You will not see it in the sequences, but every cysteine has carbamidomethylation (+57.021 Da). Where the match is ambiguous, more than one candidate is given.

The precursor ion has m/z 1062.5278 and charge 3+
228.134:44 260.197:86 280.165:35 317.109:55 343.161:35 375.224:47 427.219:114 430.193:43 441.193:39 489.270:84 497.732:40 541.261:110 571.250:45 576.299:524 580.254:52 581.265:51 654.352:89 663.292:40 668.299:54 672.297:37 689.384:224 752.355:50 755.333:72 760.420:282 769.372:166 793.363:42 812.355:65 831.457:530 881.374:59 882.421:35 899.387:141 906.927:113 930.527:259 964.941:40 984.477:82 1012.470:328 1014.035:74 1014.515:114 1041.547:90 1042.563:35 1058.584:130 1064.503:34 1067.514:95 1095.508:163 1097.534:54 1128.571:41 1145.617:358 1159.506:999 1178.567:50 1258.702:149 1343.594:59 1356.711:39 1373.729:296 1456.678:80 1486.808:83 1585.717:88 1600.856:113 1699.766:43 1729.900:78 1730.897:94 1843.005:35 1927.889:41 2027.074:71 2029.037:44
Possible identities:
#1 RSYSSSSGSLM[+15.9949]PSLENLDLSQVAAISNDLK (99%)
Modified residues: oxidation on M11
Formula: C133H221N37O51S
Calculated mass: 3184.5558 Da
Intensity explained: 87%
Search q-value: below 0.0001
Measured neutral mass: 3184.562 Da
Order taken from the database: R1-S5, P12-S13, L29-K30
Peak identities:
260.197 → y2
375.224 → y3
489.270 → y4
576.299 → y5
689.384 → y6
760.420 → y7
831.457 → y8
930.527 → y9
1058.584 → y10
1145.617 → y11
1258.702 → y12
1373.729 → y13
1486.808 → y14
1600.856 → y15
1729.900 → y16
2027.074 → y19
1014.035 → y19++
581.265 → b5
668.299 → b6
755.333 → b7
812.355 → b8
899.387 → b9
1012.470 → b10
1159.506 → b11
580.254 → b11++
1343.594 → b13
672.297 → b13++
1456.678 → b14
1585.717 → b15
793.363 → b15++
1699.766 → b16
906.927 → b17++
1927.889 → b18
1064.503 → b20++
1356.711 → y13-NH3
881.374 → b9-H2O
441.193 → b9-H2O++
497.732 → b10-H2O++
1095.508 → b11-CH4SO
571.250 → b11-H2O++
663.292 → b13-H2O++
984.477 → a10
228.134 → internal-NL
317.109 → internal-SND
343.161 → internal-NLD
427.219 → internal-PSLE
430.193 → internal-ISND
541.261 → internal-PSLEN
1730.897 → y16 isotope

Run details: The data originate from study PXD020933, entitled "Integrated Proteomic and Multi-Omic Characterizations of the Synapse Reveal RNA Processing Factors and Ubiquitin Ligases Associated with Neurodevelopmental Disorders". The study's record names Homo sapiens and Mus musculus. Sample conditions: strain: hiPSC-derived induced neurons; material: induced neurons; time: 3 weeks; extract: postsynaptic density fraction. Digestion: trypsin. The mass spectrometer used was Q Exactive, with HCD as the fragmentation method.